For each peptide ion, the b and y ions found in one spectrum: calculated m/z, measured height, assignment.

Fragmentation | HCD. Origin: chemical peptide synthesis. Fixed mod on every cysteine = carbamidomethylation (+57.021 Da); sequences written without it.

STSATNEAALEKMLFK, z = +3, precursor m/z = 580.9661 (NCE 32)
147.113 (474) = y1, 189.087 (566) = b2, 204.136 (79) = y3^2+, 294.181 (230) = y2, 407.265 (45) = y3, 525.804 (117) = y9^2+,
538.306 (140) = y4, 590.326 (125) = y10^2+, 647.347 (289) = y11^2+, 666.401 (179) = y5, 697.871 (490) = y12^2+, 733.390 (382) = y13^2+,
776.906 (999) = y14^2+, 795.443 (205) = y6, 827.429 (92) = y15^2+, 908.527 (221) = y7, 979.565 (245) = y8, 1050.602 (201) = y9,
1179.644 (75) = y10

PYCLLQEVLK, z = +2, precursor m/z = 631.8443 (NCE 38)
147.113 (999) = y1, 260.197 (381) = y2, 261.123 (602) = b2, 359.265 (147) = y3, 421.154 (577) = b3, 488.308 (223) = y4,
534.238 (192) = b4, 616.366 (167) = y5, 647.322 (135) = b5, 729.451 (257) = y6, 775.381 (73) = b6, 842.535 (92) = y7,
904.423 (141) = b7, 1002.565 (267) = y8, 1165.629 (244) = y9

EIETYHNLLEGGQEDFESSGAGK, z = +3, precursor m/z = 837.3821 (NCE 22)
147.113 (59) = y1, 204.134 (391) = y2, 243.134 (322) = b2, 275.171 (95) = y3, 318.153 (7) = y7^2+, 332.193 (262) = y4,
391.688 (52) = y8^2+, 419.225 (291) = y5, 444.198 (22) = b7^2+, 449.201 (20) = y9^2+, 473.224 (34) = b4, 500.740 (227) = b8^2+,
506.257 (695) = y6, 513.722 (90) = y10^2+, 557.282 (175) = b9^2+, 577.752 (267) = y11^2+, 606.262 (193) = y12^2+, 621.804 (283) = b10^2+,
634.773 (444) = y13^2+, 635.299 (787) = y7, 650.314 (136) = b11^2+, 678.825 (156) = b12^2+, 699.294 (374) = y14^2+, 742.854 (216) = b13^2+,
755.836 (177) = y15^2+, 773.346 (50) = b6, 782.368 (532) = y8, 807.376 (244) = b14^2+, 812.378 (14) = y16^2+, 864.889 (137) = b15^2+,
887.389 (64) = b7, 897.395 (999) = y9, 937.929 (63) = y18^2+, 938.423 (107) = b16^2+, 1000.473 (426) = b8, 1002.945 (60) = b17^2+,
1019.461 (51) = y19^2+, 1026.438 (860) = y10, 1046.461 (25) = b18^2+, 1069.985 (103) = y20^2+, 1113.557 (467) = b9, 1118.487 (22) = b20^2+,
1134.506 (302) = y21^2+, 1154.496 (186) = y11, 1211.517 (131) = y12, 1242.600 (472) = b10, 1268.539 (415) = y13, 1299.622 (130) = b11,
1356.643 (125) = b12, 1397.582 (213) = y14, 1484.702 (48) = b13, 1510.666 (18) = y15